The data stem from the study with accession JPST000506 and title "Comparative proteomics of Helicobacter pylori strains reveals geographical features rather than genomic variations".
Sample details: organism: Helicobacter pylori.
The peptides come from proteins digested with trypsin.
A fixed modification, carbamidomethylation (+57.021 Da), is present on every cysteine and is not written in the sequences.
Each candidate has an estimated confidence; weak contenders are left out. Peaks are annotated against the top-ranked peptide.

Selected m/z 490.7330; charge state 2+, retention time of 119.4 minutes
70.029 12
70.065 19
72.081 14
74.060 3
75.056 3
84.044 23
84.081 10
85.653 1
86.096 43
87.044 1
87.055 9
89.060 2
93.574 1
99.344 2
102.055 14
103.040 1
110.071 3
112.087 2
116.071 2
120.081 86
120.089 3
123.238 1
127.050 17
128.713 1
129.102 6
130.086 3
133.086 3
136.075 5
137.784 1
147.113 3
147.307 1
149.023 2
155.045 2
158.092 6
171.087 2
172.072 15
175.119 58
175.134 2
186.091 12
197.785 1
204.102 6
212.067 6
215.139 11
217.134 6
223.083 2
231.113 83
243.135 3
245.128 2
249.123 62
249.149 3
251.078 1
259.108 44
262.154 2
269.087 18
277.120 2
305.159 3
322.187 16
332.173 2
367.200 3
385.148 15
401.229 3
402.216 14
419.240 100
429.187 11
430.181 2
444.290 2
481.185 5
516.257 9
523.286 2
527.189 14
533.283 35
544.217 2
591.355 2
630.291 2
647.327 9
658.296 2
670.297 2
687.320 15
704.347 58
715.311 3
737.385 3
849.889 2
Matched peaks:
mz,ion
175.12,y1+
322.19,y2+
419.24,y3+
533.28,y4+
647.33,y5+
704.35,y6+
277.12,b2+
158.09,y1-NH3+
305.16,y2-NH3+
401.23,y3-H2O+
402.22,y3-NH3+
516.26,y4-NH3+
687.32,y6-NH3+
259.11,b2-H2O+
544.22,b5-H2O+
102.06,a1+
249.12,a2+
172.07,int(GN)
217.13,int(PF-CO)
245.13,int(PF)
70.07,imm. P
84.04,imm. E-H2O
87.06,imm. N
112.09,imm. R-NH3
120.08,imm. F
Suggested sequence: EFGNNPFR (high)
Elemental formula: C44H61N13O13 | Error: +0.3 ppm | Intensity explained: 62% | Bond coverage: 6 of 7 | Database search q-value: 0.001 | Protein match: Outer membrane protein (F7218_00640, A0A7K1NYW6) | Position in protein: 308-315 | Observed mass: 979.451 Da